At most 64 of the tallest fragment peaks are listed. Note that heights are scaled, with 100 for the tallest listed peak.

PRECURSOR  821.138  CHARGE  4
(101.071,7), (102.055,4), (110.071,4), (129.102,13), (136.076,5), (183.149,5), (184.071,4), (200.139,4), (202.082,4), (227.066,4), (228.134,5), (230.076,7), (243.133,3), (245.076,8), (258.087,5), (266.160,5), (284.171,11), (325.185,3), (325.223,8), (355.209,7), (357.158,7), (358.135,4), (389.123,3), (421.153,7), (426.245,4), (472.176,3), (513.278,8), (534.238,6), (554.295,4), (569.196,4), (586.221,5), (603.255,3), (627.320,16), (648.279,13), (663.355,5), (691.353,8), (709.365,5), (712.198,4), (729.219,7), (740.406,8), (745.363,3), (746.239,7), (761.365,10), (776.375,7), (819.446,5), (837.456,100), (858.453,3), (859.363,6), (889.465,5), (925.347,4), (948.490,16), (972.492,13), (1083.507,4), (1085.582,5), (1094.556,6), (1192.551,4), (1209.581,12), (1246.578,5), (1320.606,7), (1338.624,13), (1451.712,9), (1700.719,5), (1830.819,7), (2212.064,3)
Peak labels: 284.171 -> y2 +HK | 355.209 -> y3 +A | 426.245 -> y4 +A | 513.278 -> y5 +S | 627.320 -> y6 +N | 740.406 -> y7 +L | 837.456 -> y8 +P | 1094.556 -> y10 +EQ | 1209.581 -> y11 +D | 1338.624 -> y12 +E | 1451.712 -> y13 +L | 2212.064 -> y19 | 230.076 -> b2 +ND | 358.135 -> b3 +Q | 472.176 -> b4 +N | 586.221 -> b5 +N | 1830.819 -> b15 | 129.102 -> y1-H2O | 266.160 -> y2-H2O | 819.446 -> y8-H2O | 948.490 -> y9-NH3 | 1192.551 -> y11-NH3 | 1320.606 -> y12-H2O | 569.196 -> b5-NH3 | 729.219 -> b6-NH3 | 925.347 -> b8-NH3 | 1700.719 -> b14-NH3 | 202.082 -> a2 | 200.139 -> internal LN-CO | 227.066 -> internal ED-H2O | 228.134 -> internal LN | 243.133 -> internal LE | 245.076 -> internal ED | 325.185 -> internal PLN | 325.223 -> internal PVK | 357.158 -> internal C(cam)PV | 389.123 -> internal NNC(cam) | 421.153 -> internal PC(cam)Y | 534.238 -> internal PC(cam)YL | 554.295 -> internal PLNSAA | 648.279 -> internal PC(cam)YLN | 745.363 -> internal PVKPC(cam)Y | 761.365 -> internal PC(cam)YLNI | 101.071 -> imm. Q | 102.055 -> imm. E | 110.071 -> imm. H | 136.076 -> imm. Y
Candidate sequences: {"NDQNNC(cam)PVKPC(cam)YLNILEDEQPLNSAAHK": "99%"}
Calculated mass: 3280.5241 Da
Explained intensity: 81%

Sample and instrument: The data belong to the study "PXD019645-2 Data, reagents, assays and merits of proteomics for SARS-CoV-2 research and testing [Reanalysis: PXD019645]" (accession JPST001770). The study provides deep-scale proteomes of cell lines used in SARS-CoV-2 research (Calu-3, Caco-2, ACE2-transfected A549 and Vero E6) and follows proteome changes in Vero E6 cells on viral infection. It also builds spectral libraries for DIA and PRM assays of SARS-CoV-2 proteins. The protease here was trypsin. The mass spectrometer used for acquisition was Orbitrap Fusion Lumos.